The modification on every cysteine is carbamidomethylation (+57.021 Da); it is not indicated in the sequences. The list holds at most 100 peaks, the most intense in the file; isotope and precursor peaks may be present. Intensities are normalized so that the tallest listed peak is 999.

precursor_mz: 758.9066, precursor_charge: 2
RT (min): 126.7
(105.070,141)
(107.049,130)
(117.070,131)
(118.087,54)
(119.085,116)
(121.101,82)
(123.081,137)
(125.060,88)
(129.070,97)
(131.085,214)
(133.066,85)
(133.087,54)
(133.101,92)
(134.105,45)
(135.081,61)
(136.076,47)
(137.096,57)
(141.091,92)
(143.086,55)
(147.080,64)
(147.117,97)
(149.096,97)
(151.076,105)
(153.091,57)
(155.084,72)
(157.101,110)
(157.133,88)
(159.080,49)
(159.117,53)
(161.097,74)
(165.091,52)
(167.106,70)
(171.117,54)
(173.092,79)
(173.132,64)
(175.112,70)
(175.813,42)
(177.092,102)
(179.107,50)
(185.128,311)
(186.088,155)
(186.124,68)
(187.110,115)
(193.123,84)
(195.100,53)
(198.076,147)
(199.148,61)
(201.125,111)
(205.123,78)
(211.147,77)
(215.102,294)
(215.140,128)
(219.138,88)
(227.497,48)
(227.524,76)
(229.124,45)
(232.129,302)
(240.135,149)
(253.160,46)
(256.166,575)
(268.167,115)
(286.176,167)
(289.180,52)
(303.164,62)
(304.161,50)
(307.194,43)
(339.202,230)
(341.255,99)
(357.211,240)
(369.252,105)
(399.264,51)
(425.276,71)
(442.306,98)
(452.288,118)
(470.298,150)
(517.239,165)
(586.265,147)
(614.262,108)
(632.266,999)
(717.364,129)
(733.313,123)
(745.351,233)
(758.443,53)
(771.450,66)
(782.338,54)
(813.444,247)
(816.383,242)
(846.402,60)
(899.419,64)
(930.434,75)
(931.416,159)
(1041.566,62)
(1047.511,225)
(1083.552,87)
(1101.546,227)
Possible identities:
  LAALTPGFSGADIANV [confident]
Molecular formula: C68H109N17O22
Calculated monoisotopic mass: 1515.7933 Da
Mass error: +3.5 ppm
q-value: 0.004
Protein match: Mitochondrial inner membrane m-AAA protease component YTA12 (YTA12, P40341)
Species: Saccharomyces cerevisiae
Observed mass: 1515.799 Da
Specificity: one end was not made by the enzyme
Stretches of unproven order: L1-A2, P6-F8, S9-D12
Assignments: 118.087 y1, 232.129 y2, 303.164 y3, 1047.511 y11, 185.128 b2, 256.166 b3, 369.252 b4, 470.298 b5, 771.450 b8, 1101.546 b12, 215.102 y2-NH3, 452.288 b5-H2O, 1083.552 b12-H2O, 157.133 a2, 341.255 a4, 442.306 a5, 268.167 int ALT-H2O, 286.176 int ALT, 357.211 int AALT, 517.239 int PGFSGA

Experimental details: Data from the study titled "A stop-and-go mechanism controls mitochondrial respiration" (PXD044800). Source organism: Saccharomyces cerevisiae. Mitochondria solubilised in digitonin for blue-native PAGE slices, or in Laemmli buffer for SDS-PAGE sections; in-gel tryptic digestion; nano-LC C18 reversed phase; Orbitrap Exploris 480, positive mode, data-dependent HCD MS/MS, label-free. Conditions of this sample: material: mitochondria. Digested with trypsin. MS/MS acquired on Orbitrap Exploris 480.